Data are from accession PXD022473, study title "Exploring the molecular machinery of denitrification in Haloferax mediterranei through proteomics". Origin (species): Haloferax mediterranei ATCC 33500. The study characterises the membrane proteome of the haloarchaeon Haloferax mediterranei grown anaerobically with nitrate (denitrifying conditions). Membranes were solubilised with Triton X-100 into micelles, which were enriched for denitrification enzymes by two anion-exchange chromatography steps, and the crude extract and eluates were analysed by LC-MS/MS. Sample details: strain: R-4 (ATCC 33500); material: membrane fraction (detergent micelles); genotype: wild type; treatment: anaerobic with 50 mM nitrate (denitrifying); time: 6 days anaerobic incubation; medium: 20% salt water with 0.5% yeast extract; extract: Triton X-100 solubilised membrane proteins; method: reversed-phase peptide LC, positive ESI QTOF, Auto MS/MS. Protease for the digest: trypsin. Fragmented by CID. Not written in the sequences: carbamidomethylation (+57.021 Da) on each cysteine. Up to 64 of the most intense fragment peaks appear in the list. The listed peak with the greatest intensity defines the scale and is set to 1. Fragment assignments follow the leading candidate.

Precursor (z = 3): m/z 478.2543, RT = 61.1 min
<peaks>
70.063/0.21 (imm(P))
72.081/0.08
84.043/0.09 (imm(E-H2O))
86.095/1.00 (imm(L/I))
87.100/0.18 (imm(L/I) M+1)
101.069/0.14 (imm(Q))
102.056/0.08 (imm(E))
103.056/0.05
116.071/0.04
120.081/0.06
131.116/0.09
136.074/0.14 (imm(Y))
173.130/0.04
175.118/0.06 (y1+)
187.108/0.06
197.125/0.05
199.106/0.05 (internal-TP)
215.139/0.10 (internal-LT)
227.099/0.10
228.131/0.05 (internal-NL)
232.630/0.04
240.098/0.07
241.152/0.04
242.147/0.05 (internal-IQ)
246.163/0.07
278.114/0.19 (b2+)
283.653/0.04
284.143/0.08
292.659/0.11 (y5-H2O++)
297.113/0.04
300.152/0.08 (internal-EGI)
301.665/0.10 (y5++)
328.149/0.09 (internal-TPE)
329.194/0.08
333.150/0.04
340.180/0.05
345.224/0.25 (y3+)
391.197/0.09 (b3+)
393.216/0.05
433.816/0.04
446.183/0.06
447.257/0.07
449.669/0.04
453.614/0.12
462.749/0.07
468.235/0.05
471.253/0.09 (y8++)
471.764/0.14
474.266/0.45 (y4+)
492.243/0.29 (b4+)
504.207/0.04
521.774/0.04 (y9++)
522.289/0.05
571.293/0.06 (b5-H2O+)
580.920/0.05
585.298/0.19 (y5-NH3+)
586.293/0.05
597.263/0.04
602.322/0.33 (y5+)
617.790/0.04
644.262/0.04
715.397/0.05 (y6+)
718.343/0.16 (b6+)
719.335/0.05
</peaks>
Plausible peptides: {"YNLTPEIQEGIR": "99%"}
Modifications: none | Elemental formula: C63H101N17O21 | Monoisotopic mass: 1431.7358 Da | Precursor mass error: +3.7 ppm | Observed mass: 1431.741 Da | Stretches of unproven order: Y1-N2, P5-E6, G10-I11